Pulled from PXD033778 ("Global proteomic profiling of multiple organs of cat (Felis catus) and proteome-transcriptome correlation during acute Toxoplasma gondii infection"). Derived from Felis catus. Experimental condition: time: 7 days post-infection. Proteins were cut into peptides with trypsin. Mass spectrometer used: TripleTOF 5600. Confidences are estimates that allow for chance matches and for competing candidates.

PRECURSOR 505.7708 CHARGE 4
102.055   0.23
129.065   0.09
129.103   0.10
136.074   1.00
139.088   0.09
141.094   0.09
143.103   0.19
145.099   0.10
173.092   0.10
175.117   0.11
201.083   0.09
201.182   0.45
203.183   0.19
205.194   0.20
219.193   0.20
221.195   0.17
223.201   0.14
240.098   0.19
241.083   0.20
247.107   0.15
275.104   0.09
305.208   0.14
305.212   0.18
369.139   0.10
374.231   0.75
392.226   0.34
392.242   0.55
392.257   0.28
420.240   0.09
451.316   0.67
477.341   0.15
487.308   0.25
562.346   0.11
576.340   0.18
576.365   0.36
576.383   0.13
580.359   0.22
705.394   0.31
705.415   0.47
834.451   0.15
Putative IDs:
1) [iTRAQ8plex]-SIAEEQYSDLEK[iTRAQ8plex] (prob. 99%)
Modified residues: an iTRAQ 8-plex tag on the N-terminus and an iTRAQ 8-plex tag on K12; Molecular formula: C74[13C]14H142N20[15N]2O31; Calculated mass: 2019.0622 Da; Precursor mass error: -4.0 ppm; Intensity explained: 43%; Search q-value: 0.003; Source protein: Rho-associated protein kinase 2 (ROCK2, A0ABI7XUY4); Observed mass: 2019.054 Da; Order taken from the database: I2-A3, Q6-L10
Labelled peaks:
102.055   0.23 "imm(E)"
129.065   0.09 "unknown"
129.103   0.10 "unknown"
136.074   1.00 "imm(Y)"
139.088   0.09 "unknown"
141.094   0.09 "unknown"
143.103   0.19 "unknown"
145.099   0.10 "unknown"
173.092   0.10 "unknown"
175.117   0.11 "unknown"
201.083   0.09 "unknown"
201.182   0.45 "unknown"
203.183   0.19 "unknown"
205.194   0.20 "unknown"
219.193   0.20 "unknown"
221.195   0.17 "unknown"
223.201   0.14 "unknown"
240.098   0.19 "unknown"
241.083   0.20 "unknown"
247.107   0.15 "unknown"
275.104   0.09 "unknown"
305.208   0.14 "unknown"
305.212   0.18 "cleaved tag"
369.139   0.10 "unknown"
374.231   0.75 "unknown"
392.226   0.34 "unknown"
392.242   0.55 "b1"
392.257   0.28 "unknown"
420.240   0.09 "unknown"
451.316   0.67 "y1"
477.341   0.15 "a2"
487.308   0.25 "unknown"
562.346   0.11 "y2-H2O"
576.340   0.18 "unknown"
576.365   0.36 "b3"
576.383   0.13 "unknown"
580.359   0.22 "y2"
705.394   0.31 "unknown"
705.415   0.47 "b4"
834.451   0.15 "b5"